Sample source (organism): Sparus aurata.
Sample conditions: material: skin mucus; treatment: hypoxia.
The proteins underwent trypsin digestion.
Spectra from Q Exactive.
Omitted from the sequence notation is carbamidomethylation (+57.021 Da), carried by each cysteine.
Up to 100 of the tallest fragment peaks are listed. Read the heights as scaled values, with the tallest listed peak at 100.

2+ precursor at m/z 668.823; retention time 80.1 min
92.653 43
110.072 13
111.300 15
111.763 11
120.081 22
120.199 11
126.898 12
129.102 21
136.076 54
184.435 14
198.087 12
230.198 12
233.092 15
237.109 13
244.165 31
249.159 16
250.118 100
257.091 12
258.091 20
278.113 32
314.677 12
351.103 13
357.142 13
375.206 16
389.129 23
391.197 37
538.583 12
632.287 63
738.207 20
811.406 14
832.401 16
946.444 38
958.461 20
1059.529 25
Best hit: NYINSLPCMPK
P(correct): 99%
Modified residues: only the fixed ones
Formula: C58H93N15O17S2
Theoretical neutral mass: 1335.6315 Da
Explained intensity: 59%
Bond coverage: 6 of 10
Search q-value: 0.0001
Taxon: Sparus aurata
Annotated peaks: y1-H2O = 129.102, imm(Y) = 136.076, y2 = 244.165, a2 = 250.118, internal PC = 258.091, b2 = 278.113, y3 = 375.206, internal PCM = 389.129, b3 = 391.197, y5 = 632.287, y7 = 832.401, y8 = 946.444, y9 = 1059.529